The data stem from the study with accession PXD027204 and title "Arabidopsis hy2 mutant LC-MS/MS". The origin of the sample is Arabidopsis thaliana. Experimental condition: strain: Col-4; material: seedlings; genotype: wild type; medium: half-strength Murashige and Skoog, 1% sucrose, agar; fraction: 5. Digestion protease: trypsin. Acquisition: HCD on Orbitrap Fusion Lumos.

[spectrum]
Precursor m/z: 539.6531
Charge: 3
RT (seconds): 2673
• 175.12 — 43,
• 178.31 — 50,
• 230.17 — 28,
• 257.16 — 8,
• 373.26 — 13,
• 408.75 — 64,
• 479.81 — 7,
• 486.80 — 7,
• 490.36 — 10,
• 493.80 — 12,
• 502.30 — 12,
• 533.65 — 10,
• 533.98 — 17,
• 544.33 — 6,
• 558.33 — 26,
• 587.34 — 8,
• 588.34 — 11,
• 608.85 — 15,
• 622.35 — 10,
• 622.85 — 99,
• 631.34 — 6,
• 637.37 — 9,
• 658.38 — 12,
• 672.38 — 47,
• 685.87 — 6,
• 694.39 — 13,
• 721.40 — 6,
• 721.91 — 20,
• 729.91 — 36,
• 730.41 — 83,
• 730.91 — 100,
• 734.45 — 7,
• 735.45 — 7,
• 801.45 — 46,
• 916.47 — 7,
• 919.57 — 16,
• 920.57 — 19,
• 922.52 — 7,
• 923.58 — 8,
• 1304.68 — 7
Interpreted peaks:
175.12,y1
230.17,cleaved tag
257.16,y2-NH3
373.26,y3
408.75,b3 2+
493.80,b5 2+
502.30,y4
533.65,p-H2O 3+
533.98,p-NH3 3+
558.33,b6 2+
622.85,b7 2+
631.34,y5
637.37,y9 2+
672.38,b8 2+
801.45,y7
916.47,y8
Peptide call: (+229.16)-NK(+229.16)DGLEEVVR (confidence 99%)
Mods: a TMT 6/10/11-plex tag on the N-terminus and a TMT 6/10/11-plex tag on K2; Elemental formula: C64[13C]8H123N17[15N]2O22; Error: +4.7 ppm; Bond coverage: 8 of 9; Protein: Prefoldin subunit 2 (PFD2, Q9LJ98); Species: Arabidopsis thaliana